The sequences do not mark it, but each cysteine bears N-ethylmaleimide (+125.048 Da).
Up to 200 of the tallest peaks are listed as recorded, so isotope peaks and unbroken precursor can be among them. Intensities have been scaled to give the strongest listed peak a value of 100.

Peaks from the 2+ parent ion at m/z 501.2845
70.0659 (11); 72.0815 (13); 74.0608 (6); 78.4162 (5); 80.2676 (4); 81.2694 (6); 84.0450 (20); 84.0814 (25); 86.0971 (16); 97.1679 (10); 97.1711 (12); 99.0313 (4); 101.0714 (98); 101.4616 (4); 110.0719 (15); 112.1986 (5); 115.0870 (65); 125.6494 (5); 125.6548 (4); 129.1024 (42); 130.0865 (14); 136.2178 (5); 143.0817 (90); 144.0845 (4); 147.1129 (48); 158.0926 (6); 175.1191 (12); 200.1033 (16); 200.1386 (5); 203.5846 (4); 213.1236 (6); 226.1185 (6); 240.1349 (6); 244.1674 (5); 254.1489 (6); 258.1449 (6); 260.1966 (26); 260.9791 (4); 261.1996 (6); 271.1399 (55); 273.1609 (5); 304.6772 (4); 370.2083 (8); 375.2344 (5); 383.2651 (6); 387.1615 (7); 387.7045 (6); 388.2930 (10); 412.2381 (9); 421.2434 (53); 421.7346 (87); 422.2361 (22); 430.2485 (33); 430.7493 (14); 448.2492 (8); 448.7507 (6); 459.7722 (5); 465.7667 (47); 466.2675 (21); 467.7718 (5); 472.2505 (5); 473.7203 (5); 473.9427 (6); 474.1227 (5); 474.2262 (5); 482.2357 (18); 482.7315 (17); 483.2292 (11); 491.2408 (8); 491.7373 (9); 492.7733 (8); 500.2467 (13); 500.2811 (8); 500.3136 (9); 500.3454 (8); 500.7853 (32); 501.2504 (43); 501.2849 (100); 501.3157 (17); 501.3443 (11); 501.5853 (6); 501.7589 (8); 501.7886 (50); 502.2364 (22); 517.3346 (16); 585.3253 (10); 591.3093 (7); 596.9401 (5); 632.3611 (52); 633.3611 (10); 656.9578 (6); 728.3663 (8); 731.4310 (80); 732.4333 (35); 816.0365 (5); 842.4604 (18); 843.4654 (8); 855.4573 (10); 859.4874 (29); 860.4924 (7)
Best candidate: AAQVDEKIK
Conf.: near certain, 99%
Molecular formula: C43H76N12O15
Calculated mass: 1000.5553 Da
Precursor mass error: -0.9 ppm
Cleavages seen: 8 of 8
Protein's organism: Drosophila melanogaster
Stretches of unproven order: none
Annotated peaks:
147.1129,y1+
260.1966,y2+
388.2930,y3+
517.3346,y4+
632.3611,y5+
731.4310,y6+
859.4874,y7+
430.2485,y7++
465.7667,y8++
143.0817,b2+
271.1399,b3+
370.2083,b4+
855.4573,b8+
129.1024,y1-H2O+
130.0865,y1-NH3+
842.4604,y7-NH3+
421.2434,y7-H2O++
421.7346,y7-NH3++
115.0870,a2+
492.7733,parent-NH3++
501.2849,parent++
200.1033,AQ internal
240.1349,EK-H2O internal
258.1449,EK internal
72.0815,Imm-V
84.0450,Imm-E-H2O
84.0814,Imm-K-NH3
86.0971,Imm-L/I
101.0714,Imm-Q
144.0845,b2+ iso1
261.1996,y2+ iso1
422.2361,y7-NH3++ iso1
430.7493,y7++ iso1
466.2675,y8++ iso1
633.3611,y5+ iso1
732.4333,y6+ iso1
843.4654,y7-NH3+ iso1
860.4924,y7+ iso1

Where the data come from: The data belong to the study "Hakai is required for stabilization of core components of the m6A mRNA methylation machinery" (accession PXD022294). Sample from Drosophila melanogaster. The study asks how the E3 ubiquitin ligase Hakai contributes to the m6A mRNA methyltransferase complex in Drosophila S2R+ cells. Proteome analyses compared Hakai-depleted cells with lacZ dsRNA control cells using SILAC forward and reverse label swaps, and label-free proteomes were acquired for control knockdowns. Experimental condition: strain: S2R+; material: cells; genotype: control knockdown (lacZ dsRNA). Peptides were generated by digestion with trypsin. The mass spectrometer used was Q Exactive Plus, with HCD as the fragmentation method.